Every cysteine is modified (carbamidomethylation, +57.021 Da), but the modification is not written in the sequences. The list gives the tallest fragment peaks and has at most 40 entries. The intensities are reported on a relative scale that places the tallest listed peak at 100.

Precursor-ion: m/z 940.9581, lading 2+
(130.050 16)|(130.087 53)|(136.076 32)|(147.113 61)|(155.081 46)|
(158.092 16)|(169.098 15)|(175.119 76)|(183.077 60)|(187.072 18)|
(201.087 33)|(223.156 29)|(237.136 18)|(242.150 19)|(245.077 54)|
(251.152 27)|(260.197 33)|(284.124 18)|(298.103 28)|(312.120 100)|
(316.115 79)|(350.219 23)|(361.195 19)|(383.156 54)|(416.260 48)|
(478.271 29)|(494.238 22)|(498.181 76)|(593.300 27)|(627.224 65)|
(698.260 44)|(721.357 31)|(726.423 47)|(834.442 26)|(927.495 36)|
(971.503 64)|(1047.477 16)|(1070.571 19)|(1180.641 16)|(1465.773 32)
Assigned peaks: y1 +K = 147.113 | y2 +L = 260.197 | y4 +SM = 478.271 | y5 +D = 593.300 | y6 +Q = 721.357 | y7 +I = 834.442 | y8 +H = 971.503 | y9 +V = 1070.571 | b2 +[-17.0265]-QA = 183.077 | b3 +E = 312.120 | b4 +A = 383.156 | b5 +D = 498.181 | b6 +E = 627.224 | b7 +A = 698.260 | b10 +LVH = 1047.477 | y1-NH3 = 130.087 | a2 = 155.081 | a3 = 284.124 | AD internal = 187.072 | AE internal = 201.087 | HI-CO internal = 223.156 | VH internal = 237.136 | IQ internal = 242.150 | DE internal = 245.077 | HI internal = 251.152 | EAD-H2O internal = 298.103 | EAD internal = 316.115 | LVH internal = 350.219 | HIQD internal = 494.238
First choice: [-17.0265]-QAEADEALVHIQDSMLK
Confidence in the match: high
Monoisotopic mass: 1879.8986 Da; Mass error: +1.6 ppm; Explained intensity: 77%; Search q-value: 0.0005; Observed mass: 1879.902 Da; Order taken from the database: Q1-A2, S14-M15

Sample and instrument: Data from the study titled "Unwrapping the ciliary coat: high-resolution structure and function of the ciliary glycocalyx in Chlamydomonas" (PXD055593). Sample source (organism): Chlamydomonas reinhardtii. Experimental condition: strain: M32; genotype: wild type; material: isolated cilia. Protein cleavage by trypsin. Instrument: Q Exactive HF; fragmentation: HCD.